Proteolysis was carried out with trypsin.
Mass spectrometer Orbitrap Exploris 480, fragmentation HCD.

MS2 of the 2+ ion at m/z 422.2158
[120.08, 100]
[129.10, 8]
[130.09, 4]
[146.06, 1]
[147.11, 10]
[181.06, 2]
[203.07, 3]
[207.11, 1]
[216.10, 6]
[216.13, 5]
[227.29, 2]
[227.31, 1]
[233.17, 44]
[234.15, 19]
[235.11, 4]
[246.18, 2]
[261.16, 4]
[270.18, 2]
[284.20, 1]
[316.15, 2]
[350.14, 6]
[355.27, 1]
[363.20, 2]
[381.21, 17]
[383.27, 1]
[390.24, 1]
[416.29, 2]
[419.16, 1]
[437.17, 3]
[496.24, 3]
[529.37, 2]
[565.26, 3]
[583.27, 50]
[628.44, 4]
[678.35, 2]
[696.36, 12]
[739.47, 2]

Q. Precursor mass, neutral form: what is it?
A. 842.417 Da, calculated as (m/z − 1.00728) × 2.

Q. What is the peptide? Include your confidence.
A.
* FISDFSK (99%)

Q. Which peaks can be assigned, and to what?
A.
120.08  immonium F
583.27  y5
233.17  a2
234.15  y2
381.21  y3
696.36  y6
147.11  y1
129.10  y1-H2O
350.14  SDF internal
216.13  y2-H2O
130.09  y1-NH3
261.16  b2
235.11  FS internal
496.24  y4
203.07  SD internal
565.26  y5-H2O
437.17  SDFS internal
678.35  y6-H2O
316.15  ISD internal
363.20  y3-H2O
207.11  FS-CO internal

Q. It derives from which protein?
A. Phosphoethanolamine N-methyltransferase 1 (NMT1, Q9FR44), residues 453 to 459 (shared; other genes: 5).

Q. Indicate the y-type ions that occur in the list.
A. y1, y2, y3, y4, y5 and y6.

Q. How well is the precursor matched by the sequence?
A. The mass error is -0.4 ppm, as the calculated m/z is 422.2160.

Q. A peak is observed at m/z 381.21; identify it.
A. The signal at m/z 381.21 is annotated y3: the last 3 residues (FSK), charge 1+.